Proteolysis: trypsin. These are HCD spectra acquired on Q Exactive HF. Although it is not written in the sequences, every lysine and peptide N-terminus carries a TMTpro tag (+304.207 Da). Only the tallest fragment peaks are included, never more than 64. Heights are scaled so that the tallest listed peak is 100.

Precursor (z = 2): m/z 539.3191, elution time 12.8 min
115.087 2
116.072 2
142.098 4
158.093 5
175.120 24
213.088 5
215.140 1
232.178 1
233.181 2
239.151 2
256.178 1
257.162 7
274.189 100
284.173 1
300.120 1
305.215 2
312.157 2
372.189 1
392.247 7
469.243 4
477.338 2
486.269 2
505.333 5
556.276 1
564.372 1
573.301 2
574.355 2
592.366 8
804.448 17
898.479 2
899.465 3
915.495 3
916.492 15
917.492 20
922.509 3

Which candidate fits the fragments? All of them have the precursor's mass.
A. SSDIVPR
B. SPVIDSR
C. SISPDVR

Pick C, SISPDVR.

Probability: 0.98
Fragment annotation: 158.093: y1-NH3 | 175.120: y1 | 213.088: PD internal | 256.178: y2-H2O | 257.162: y2-NH3 | 274.189: y2 | 300.120: SPD internal | 305.215: tag ion | 312.157: PDV internal | 372.189: y3-NH3 | 392.247: b1 | 469.243: y4-NH3 | 477.338: a2 | 486.269: y4 | 505.333: b2 | 556.276: y5-NH3 | 564.372: a3 | 573.301: y5 | 574.355: b3-H2O | 592.366: b3 | 804.448: b5